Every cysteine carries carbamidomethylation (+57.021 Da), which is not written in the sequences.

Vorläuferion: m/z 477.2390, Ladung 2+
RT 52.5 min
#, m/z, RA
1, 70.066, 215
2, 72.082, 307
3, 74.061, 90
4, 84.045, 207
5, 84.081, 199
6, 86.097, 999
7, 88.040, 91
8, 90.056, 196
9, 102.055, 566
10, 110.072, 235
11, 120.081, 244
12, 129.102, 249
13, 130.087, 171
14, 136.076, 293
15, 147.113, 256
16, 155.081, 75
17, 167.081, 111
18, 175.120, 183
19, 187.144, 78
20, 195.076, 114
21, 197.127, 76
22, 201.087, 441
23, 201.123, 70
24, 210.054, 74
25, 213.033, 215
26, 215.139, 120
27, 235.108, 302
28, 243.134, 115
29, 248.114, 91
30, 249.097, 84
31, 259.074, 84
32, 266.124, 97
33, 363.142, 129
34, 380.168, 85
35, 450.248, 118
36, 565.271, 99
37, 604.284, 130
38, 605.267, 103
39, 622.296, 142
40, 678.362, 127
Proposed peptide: QHNLELEA (confidence 0.98)
Precursor mass error: +2.1 ppm; Cleavages seen: 4 of 7; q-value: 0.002; Protein match: Ribosome-binding protein 1 (tcc-1, Q9GRZ9); Location: 371-378; Species: Caenorhabditis elegans; Precursor neutral mass: 952.463 Da; Termini: one end was not made by the enzyme
Fragment annotation:
  84.045 E-H2O immonium
  86.097 L/I immonium
  90.056 y1
  102.055 E immonium
  110.072 H immonium
  201.087 y2-H2O
  248.114 b2-H2O
  249.097 b2-NH3
  266.124 b2
  363.142 b3-NH3
  380.168 b3
  604.284 b5-H2O
  605.267 b5-NH3
  622.296 b5

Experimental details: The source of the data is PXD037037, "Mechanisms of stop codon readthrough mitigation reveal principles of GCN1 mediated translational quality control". Organisms in this study: Caenorhabditis elegans and Homo sapiens. Cleaved with trypsin. MS2 spectra: HCD, acquired on Q Exactive HF.